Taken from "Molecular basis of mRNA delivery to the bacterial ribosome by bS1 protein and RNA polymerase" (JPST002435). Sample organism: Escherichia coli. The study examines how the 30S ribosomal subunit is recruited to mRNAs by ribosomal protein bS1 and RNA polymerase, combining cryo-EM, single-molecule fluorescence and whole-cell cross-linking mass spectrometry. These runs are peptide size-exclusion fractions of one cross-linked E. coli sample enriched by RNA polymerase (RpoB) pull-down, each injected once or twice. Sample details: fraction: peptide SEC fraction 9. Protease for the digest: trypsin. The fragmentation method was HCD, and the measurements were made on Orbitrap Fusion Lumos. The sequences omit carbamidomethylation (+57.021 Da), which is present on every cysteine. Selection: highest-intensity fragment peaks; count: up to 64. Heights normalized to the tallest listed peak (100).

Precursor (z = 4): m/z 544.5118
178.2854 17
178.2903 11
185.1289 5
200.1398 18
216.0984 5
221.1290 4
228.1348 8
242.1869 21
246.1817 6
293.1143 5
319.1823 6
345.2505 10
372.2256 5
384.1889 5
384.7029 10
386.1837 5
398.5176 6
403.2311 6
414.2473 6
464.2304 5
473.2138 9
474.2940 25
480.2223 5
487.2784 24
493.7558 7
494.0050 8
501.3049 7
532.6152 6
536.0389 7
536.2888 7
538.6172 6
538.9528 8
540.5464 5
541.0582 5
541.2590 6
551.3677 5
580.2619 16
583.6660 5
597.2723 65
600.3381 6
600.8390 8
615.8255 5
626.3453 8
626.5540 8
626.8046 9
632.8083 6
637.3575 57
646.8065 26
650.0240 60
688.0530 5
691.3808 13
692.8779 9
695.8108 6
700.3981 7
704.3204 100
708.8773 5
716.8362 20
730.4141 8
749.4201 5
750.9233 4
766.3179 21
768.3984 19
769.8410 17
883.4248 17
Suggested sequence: TFHEAAHLNGDVDMYEVVK
ID confidence: 90%
Modified residues: none | Theoretical neutral mass: 2174.0103 Da | Error: +3.6 ppm | Bonds covered: 8 of 18 | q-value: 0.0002 | From protein: Mannonate dehydratase (uxuA, Q8XEG9) | Protein positions: 310-328 | Species: Escherichia coli | Order not shown by the fragments: T1-H3, E4-D11, V18-K19
Labelled peaks: int. LN-CO (200.1398), a2 (221.1290), int. LN (228.1348), y2 (246.1817), int. YE (293.1143), y5++ (319.1823), y3 (345.2505), y6++ (384.7029), b3 (386.1837), b11+++ (398.5176), y4 (474.2940), b11++ (597.2723), y5 (637.3575), b12++ (646.8065), b13-NH3++ (695.8108), b13++ (704.3204), y6 (768.3984), b14++ (769.8410), y7 (883.4248)